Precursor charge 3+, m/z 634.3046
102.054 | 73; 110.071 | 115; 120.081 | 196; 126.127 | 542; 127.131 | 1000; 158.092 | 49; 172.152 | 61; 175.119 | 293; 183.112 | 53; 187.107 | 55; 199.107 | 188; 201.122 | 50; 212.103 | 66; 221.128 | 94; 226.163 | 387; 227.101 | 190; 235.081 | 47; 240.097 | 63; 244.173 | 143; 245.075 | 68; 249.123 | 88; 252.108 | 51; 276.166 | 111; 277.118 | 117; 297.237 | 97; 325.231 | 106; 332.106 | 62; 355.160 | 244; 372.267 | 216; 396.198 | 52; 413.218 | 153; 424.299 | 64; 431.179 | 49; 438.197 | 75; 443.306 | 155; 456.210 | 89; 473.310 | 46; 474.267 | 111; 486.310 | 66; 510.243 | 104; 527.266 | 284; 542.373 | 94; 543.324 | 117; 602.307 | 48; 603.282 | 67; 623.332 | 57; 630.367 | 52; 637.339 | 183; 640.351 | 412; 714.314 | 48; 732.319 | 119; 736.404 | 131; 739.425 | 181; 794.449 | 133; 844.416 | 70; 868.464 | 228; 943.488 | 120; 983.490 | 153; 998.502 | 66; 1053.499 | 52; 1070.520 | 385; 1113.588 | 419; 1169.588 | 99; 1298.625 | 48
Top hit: PEQTFEVSDEVINHTR, probability 0.99
Elemental formula: C81H125N23O30 | Calculated monoisotopic mass: 1899.8963 Da | Mass error: -2.3 ppm | Share of listed intensity explained: 48% | Cleavages seen: 13 of 15 | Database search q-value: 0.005 | Protein: Transketolase (KCV87_29525, A0AA45R7L6) | Location: 303-318 | Observed mass: 1899.892 Da | Cleavage: one end was not made by the enzyme | Order not shown by the fragments: P1-E2, N13-H14
Peak identities:
102.054 | 73 <imm E>; 110.071 | 115 <imm H>; 120.081 | 196 <imm F>; 126.127 | 542 <?>; 127.131 | 1000 <?>; 158.092 | 49 <y1-NH3>; 172.152 | 61 <?>; 175.119 | 293 <y1>; 183.112 | 53 <?>; 187.107 | 55 <internal VS>; 199.107 | 188 <a2>; 201.122 | 50 <?>; 212.103 | 66 <?>; 221.128 | 94 <internal TF-CO>; 226.163 | 387 <?>; 227.101 | 190 <b2>; 235.081 | 47 <?>; 240.097 | 63 <?>; 244.173 | 143 <?>; 245.075 | 68 <internal DE>; 249.123 | 88 <internal TF>; 252.108 | 51 <internal NH>; 276.166 | 111 <y2>; 277.118 | 117 <internal FE>; 297.237 | 97 <?>; 325.231 | 106 <?>; 332.106 | 62 <internal SDE>; 355.160 | 244 <b3>; 372.267 | 216 <?>; 396.198 | 52 <y3-NH3>; 413.218 | 153 <?>; 424.299 | 64 <?>; 431.179 | 49 <internal EVSD>; 438.197 | 75 <b4-H2O>; 443.306 | 155 <?>; 456.210 | 89 <b4>; 473.310 | 46 <?>; 474.267 | 111 <?>; 486.310 | 66 <?>; 510.243 | 104 <y4-NH3>; 527.266 | 284 <y4>; 542.373 | 94 <?>; 543.324 | 117 <?>; 602.307 | 48 <?>; 603.282 | 67 <b5>; 623.332 | 57 <y5-NH3>; 630.367 | 52 <?>; 637.339 | 183 <?>; 640.351 | 412 <y5>; 714.314 | 48 <b6-H2O>; 732.319 | 119 <b6>; 736.404 | 131 <?>; 739.425 | 181 <y6>; 794.449 | 133 <?>; 844.416 | 70 <?>; 868.464 | 228 <y7>; 943.488 | 120 <?>; 983.490 | 153 <y8>; 998.502 | 66 <?>; 1053.499 | 52 <y9-NH3>; 1070.520 | 385 <y9>; 1113.588 | 419 <?>; 1169.588 | 99 <y10>; 1298.625 | 48 <y11>

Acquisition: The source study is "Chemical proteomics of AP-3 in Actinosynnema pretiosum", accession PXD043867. Species sampled: Actinosynnema pretiosum. Experimental condition: strain: ATCC 31280; material: mycelium cell lysate; genotype: wild type; extract: photoaffinity probe pull-down, streptavidin enrichment; tmt mix: dead-YNE control probe (126) and QG-YNE AP-3 probe (127). Proteolysis was carried out with trypsin. Spectra from Orbitrap Fusion Lumos, fragmentation method HCD.